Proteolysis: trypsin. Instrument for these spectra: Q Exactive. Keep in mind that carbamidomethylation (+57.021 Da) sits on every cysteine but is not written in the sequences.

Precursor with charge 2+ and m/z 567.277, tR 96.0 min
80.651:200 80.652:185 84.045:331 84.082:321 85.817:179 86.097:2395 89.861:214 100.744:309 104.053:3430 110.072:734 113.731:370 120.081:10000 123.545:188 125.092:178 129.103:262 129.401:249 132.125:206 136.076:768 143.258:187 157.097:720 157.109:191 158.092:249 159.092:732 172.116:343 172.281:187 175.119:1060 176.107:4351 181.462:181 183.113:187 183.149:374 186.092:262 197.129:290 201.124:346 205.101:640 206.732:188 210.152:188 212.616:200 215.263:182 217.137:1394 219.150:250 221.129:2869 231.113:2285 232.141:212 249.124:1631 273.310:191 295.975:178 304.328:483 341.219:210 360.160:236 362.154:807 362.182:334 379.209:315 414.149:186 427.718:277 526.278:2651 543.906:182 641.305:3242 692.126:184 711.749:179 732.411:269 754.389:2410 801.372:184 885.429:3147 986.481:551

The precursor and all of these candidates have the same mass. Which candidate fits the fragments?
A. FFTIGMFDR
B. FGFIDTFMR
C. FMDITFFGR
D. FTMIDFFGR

D, sequence FTMIDFFGR. Totals of matched b and y ions: 2 for A, 3 for B, 5 for C and 9 for D.

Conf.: 99%
Identified fragments: [(120.081, "immonium F"), (104.053, "immonium M"), (641.305, "y5"), (885.429, "y7"), (221.129, "a2"), (526.278, "y4"), (754.389, "y6"), (86.097, "immonium L/I"), (231.113, "b2-H2O"), (249.124, "b2"), (175.119, "y1"), (362.154, "b3-H2O"), (986.481, "y8"), (362.182, "y3-NH3"), (379.209, "y3"), (158.092, "y1-NH3"), (360.160, "internal-MID"), (232.141, "y2"), (157.109, "y1-H2O")]